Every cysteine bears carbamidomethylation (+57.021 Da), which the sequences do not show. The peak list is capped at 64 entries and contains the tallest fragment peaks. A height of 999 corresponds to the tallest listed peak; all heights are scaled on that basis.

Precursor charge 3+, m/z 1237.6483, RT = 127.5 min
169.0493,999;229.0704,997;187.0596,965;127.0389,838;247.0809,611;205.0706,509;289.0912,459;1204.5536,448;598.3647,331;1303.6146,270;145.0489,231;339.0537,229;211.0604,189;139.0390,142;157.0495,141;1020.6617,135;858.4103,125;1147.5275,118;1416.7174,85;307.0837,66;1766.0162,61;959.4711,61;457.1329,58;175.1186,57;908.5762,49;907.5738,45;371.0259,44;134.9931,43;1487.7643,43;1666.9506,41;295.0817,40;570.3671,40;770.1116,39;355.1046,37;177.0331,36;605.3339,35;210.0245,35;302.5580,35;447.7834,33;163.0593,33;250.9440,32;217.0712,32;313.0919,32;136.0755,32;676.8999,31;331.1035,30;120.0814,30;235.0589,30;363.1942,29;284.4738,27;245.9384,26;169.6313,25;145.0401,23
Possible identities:
- RIQSIPLVIGQ[Deamidated]FLEAVDQNTAIVGSTTGSNYYVR, favoured
Fragment assignments:
ion	m/z
immonium F	120.0814
immonium Y	136.0755
y1	175.1186
a5	570.3671
b5	598.3647
y7	858.4103
b8	907.5738
b8 M+1	908.5762
y8	959.4711
b9	1020.6617
y10	1147.5275
y11	1204.5536
y12	1303.6146
y13	1416.7174
y14	1487.7643
b15	1666.9506
b16	1766.0162

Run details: organism=Homo sapiens. Conditions of this sample: strain: HEK293; material: cells; method: affinity purification LC-MS/MS, Q Exactive. Protein digestion was performed with trypsin. Fragmentation was carried out by HCD.